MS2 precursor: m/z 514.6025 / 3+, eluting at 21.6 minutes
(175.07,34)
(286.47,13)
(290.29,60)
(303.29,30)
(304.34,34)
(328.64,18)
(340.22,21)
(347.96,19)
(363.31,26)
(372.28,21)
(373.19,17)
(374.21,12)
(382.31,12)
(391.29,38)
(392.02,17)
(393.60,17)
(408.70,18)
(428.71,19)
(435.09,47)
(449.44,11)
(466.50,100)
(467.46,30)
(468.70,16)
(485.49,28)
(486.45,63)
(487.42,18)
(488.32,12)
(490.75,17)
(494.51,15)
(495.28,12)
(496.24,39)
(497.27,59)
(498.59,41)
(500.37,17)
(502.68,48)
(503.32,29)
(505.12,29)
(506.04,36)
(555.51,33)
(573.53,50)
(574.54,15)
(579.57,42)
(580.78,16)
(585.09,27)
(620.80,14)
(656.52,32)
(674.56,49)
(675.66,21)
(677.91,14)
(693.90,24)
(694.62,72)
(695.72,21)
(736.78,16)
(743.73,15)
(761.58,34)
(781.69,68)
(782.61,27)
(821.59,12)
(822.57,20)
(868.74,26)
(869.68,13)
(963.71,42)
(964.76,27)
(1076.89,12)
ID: RESLSTSSDLYKR 99%
Formula: C64H108N20O24
Explained intensity: 54%
Organism: Homo sapiens
Residues the ladder does not order: R1-L4, K12-R13
Peak identities: {"y2": 303.29, "y3": 466.50, "y4": 579.57, "y5": 694.62, "y5^2": 347.96, "y6": 781.69, "y6^2": 391.29, "y7": 868.74, "y7^2": 435.09, "y8^2": 485.49, "b4": 486.45, "b5": 573.53, "b6": 674.56, "b7": 761.58, "b9": 963.71, "y3-17": 449.44, "b5-18": 555.51, "b2 or y2-17": 286.47, "y4^2 or y7^3": 290.29, "y3+i": 467.46, "b4+i": 487.42, "b5+i": 574.54, "b6+i": 675.66, "y5+i": 695.72, "y6+i": 782.61, "y7+i": 869.68, "b9+i": 964.76}

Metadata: Taxonomy: Homo sapiens. The sample: extract: FLAG immunoprecipitate. The peptides come from proteins digested with trypsin. Analysis was carried out on LTQ Orbitrap XL. MS2 resolution: low (0.5 m/z tolerance).